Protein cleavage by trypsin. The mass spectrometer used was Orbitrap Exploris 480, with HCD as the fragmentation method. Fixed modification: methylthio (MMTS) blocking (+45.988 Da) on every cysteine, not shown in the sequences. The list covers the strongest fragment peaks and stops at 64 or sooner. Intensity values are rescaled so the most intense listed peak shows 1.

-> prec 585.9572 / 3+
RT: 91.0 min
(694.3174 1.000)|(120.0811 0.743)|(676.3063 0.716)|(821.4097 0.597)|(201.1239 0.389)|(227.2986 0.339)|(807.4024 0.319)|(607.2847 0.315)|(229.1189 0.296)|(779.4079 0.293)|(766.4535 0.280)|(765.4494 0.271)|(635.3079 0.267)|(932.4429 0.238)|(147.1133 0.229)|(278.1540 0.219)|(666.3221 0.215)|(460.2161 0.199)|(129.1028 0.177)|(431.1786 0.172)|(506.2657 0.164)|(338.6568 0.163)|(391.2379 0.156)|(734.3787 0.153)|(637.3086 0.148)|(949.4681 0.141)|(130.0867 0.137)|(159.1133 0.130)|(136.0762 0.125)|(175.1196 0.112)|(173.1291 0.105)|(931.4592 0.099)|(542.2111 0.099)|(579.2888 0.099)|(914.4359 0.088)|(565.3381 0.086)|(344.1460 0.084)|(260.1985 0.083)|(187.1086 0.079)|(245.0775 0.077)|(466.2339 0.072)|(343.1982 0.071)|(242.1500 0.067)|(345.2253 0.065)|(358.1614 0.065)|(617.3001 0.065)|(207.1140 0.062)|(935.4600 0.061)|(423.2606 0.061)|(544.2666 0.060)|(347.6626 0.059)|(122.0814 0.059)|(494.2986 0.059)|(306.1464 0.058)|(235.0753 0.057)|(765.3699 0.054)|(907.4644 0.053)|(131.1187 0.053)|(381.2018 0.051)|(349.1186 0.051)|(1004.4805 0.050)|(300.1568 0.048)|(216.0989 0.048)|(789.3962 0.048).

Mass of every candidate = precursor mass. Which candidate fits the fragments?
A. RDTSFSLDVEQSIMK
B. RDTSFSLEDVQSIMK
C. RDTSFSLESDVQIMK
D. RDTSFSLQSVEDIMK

D
Count of matched b and y ions: 9 for A, 9 for B, 9 for C and 14 for D.

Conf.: very strong, 99%
Explained peaks:
120.0811,F immonium
129.1028,y1-H2O
130.0867,y1-NH3
147.1133,y1
159.1133,int(SV-CO)
173.1291,int(SL-CO)
187.1086,int(SV)
201.1239,int(SL)
216.0989,int(QS)
229.1189,int(VE)
242.1500,int(LQ)
245.0775,int(ED)
278.1540,y2
338.6568,b6-H2O(2+)
344.1460,int(VED)
347.6626,b6(2+)
358.1614,int(EDI)
391.2379,y3
431.1786,int(SVED)
460.2161,b4
466.2339,y8-H2O(2+)
506.2657,y4
579.2888,a5
607.2847,b5
617.3001,y5-H2O
635.3079,y5
666.3221,a6
676.3063,b6-H2O
694.3174,b6
734.3787,y6
779.4079,a7
789.3962,b7-H2O
807.4024,b7
821.4097,y7
907.4644,a8
931.4592,y8-H2O
932.4429,y8-NH3
935.4600,b8
949.4681,y8
1004.4805,b9-H2O